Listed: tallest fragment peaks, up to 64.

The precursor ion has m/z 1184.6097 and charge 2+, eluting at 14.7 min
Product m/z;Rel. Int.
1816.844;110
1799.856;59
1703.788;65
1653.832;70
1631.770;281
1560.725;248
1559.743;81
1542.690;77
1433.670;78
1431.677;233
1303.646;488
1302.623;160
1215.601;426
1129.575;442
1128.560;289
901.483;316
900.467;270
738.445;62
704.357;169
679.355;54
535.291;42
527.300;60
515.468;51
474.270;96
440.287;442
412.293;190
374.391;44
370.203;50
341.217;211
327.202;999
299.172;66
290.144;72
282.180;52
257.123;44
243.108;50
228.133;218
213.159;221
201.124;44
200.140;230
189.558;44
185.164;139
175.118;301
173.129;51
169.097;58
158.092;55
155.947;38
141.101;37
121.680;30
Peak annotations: {"175.12": "y1", "290.14": "y2", "474.27": "y4", "704.36": "y6", "900.47": "y8", "1128.56": "y10", "1215.60": "y11", "1302.62": "y12", "1431.68": "y13", "1559.74": "y14", "213.16": "b2", "327.20": "b3", "440.29": "b4", "738.45": "b7", "158.09": "y1-NH3", "1542.69": "y14-NH3", "185.16": "a2", "412.29": "a4", "173.13": "internal VT-CO", "200.14": "internal IN-CO", "201.12": "internal VT", "228.13": "internal IN", "257.12": "internal NAA", "299.17": "internal INA", "341.22": "internal INI"}
Peptide candidates:
* VINIINAAQESSPMPVTEALDR (99%)
Modified residues: none | Chemical formula: C101H170N28O35S | Calculated mass: 2367.2104 Da | Error: -2.3 ppm | Intensity explained: 65% | Backbone bonds with an ion: 14 of 21 | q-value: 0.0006 | Measured neutral mass: 2367.205 Da | Stretches of unproven order: V1-I2, I5-A7, P13-M14, P15-V16, T17-E18, A19-L20

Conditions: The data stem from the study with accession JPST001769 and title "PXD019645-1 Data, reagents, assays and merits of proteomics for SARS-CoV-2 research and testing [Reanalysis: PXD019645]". The protease here was trypsin. The measurements were made on Orbitrap Fusion Lumos.